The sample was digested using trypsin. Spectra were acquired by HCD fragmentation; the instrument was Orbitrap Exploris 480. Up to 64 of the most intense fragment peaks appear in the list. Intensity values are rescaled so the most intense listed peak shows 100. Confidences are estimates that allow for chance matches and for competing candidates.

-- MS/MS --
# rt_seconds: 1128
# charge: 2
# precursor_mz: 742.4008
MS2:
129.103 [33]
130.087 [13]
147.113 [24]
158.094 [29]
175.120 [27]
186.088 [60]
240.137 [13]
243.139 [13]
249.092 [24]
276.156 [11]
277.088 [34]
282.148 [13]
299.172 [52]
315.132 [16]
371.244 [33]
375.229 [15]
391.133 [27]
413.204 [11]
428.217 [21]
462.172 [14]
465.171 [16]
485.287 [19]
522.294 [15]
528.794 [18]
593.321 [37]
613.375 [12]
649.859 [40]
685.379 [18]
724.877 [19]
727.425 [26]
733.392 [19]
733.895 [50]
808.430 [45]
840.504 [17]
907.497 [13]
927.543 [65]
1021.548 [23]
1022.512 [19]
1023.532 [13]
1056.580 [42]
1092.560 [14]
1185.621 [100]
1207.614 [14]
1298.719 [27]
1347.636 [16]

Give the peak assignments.
175.120 y1 +R; 371.244 y3 +PV; 485.287 y4 +N; 613.375 y5 +K; 727.425 y6 +N; 840.504 y7 +L; 927.543 y8 +S; 1056.580 y9 +E; 528.794 y9^2; 1185.621 y10 +E; 593.321 y10^2; 1298.719 y11 +L; 649.859 y11^2; 685.379 y12^2 +A; 186.088 b2 +NA; 299.172 b3 +L; 428.217 b4 +E; 282.148 b3-NH3; 158.094 a2; 733.392 p-H2O^2; 733.895 p-NH3^2

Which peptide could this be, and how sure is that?
NALEESLNKNPVR
Match confidence: confident